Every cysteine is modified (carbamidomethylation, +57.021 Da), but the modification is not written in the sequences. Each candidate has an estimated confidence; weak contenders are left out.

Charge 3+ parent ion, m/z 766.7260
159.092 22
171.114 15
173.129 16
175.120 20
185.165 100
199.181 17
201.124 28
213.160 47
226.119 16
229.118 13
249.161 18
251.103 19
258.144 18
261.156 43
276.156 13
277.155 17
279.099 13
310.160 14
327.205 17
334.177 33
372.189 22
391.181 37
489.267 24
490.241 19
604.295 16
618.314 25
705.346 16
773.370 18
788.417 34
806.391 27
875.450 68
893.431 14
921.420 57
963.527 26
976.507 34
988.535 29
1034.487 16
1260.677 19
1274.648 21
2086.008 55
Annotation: {"261.156": "y2", "489.267": "y4", "618.314": "y5", "788.417": "y7", "875.450": "y8", "988.535": "y9", "1274.648": "y12", "2086.008": "y18", "213.160": "b2", "327.205": "b3", "372.189": "y3-18", "185.165": "a2", "171.114": "internal GL", "173.129": "internal LS-28", "201.124": "internal LS", "229.118": "internal EV", "258.144": "internal LSG", "159.092": "immonium W"}
Sequence: LVNWCTHLNTALSGLEVENK [high, 99%]
Molecular formula: C100H160N28O32S
Mass error: +3.8 ppm
Matched intensity: 55%
Source protein: Valine--tRNA ligase, mitochondrial (SMACR_05409, A0A8S8ZMW2)
Measured neutral mass: 2297.156 Da

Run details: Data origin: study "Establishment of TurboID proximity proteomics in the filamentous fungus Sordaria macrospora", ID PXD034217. Species sampled: Sordaria macrospora. Experimental condition: material: mycelium; medium: Sordaria Westergaard's medium with 50 nM biotin and 40 mg/L arginine; time: 4 days growth; treatment: biotin boost 10 µM, 30 min; extract: biotin affinity purification (Strep-Tactin). Protein digestion was performed with trypsin. Recorded on Q Exactive HF. Fragment m/z values are singly charged equivalents where a charge could be assigned, and as recorded otherwise.